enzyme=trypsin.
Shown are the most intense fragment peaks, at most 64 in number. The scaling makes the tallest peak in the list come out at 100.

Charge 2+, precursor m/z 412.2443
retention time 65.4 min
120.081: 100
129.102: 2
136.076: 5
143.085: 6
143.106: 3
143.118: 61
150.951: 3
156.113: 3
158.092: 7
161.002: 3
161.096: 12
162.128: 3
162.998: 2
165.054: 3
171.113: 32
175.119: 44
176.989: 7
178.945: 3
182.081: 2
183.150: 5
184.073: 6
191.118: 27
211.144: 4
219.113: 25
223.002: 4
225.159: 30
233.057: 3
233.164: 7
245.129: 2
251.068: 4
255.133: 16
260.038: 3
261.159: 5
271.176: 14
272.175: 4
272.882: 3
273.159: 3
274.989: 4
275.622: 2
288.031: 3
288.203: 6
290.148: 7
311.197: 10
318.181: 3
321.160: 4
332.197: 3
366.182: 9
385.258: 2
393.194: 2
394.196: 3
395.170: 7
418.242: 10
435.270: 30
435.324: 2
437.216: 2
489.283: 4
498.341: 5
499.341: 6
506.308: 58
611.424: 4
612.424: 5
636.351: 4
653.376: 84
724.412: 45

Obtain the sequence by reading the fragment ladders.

The 2+ precursor at m/z 412.2443 corresponds to a neutral mass of 822.474 Da.

Take water plus a proton (19.018) as the start and read the y series from the C-terminus:
y1 175.119: +156.101 = R
y2 288.203: +113.084 = L/I
y3 435.270: +147.067 = F
y4 506.308: +71.038 = A
y5 653.376: +147.068 = F
y6 724.412: +71.036 = A
Spacing between the final y ion and MH+: 99.07 = V

b series read N-terminus first; origin at a proton (1.007):
b2 171.113: +170.106 = a gap, perhaps A + V, or G + L/I
b3 318.181: +147.068 = F

This spectrum was matched to VAFAFLR, which has a computed mass of 822.475 Da. The ladders do not distinguish L from I.

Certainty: 99%
Ions assigned:
imm. F: 120.08
a2: 143.12
y1-NH3: 158.09
b2: 171.11
y1: 175.12
AF-CO internal: 191.12
AF internal: 219.11
FL-CO internal: 233.16
FL internal: 261.16
y2-NH3: 271.18
y2: 288.20
AFA internal: 290.15
b3: 318.18
AFL internal: 332.20
FAF internal: 366.18
y3-NH3: 418.24
y3: 435.27
AFAF internal: 437.22
y4-NH3: 489.28
y4: 506.31
y5-NH3: 636.35
y5: 653.38
y6: 724.41